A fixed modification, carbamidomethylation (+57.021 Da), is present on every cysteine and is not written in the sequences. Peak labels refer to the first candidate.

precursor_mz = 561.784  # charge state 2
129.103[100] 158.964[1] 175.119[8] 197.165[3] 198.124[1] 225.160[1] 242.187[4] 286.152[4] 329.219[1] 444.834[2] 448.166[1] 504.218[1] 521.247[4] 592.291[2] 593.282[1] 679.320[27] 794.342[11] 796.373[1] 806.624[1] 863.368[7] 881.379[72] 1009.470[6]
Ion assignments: 175.12 = y1 +R | 521.25 = y4 +SMQ | 592.29 = y5 +A | 679.32 = y6 +S | 794.34 = y7 +D | 881.38 = y8 +S | 1009.47 = y9 +K | 242.19 = b2 +LK | 329.22 = b3 +S | 286.15 = y2-NH3 | 504.22 = y4-NH3 | 863.37 = y8-H2O | 225.16 = b2-NH3
Peptide: LKSDSASMQR (near certain, 99%)
Mods: none | Calculated mass: 1121.5499 Da | Share of listed intensity explained: 57% | Cleavages seen: 7 of 9 | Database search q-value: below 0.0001 | Observed mass: 1121.553 Da | Order not shown by the fragments: S7-Q9

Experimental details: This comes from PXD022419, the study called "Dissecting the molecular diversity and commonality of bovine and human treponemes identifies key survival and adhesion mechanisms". Experimental condition: material: cell pellet. The sample was digested using trypsin. MS used: Q Exactive.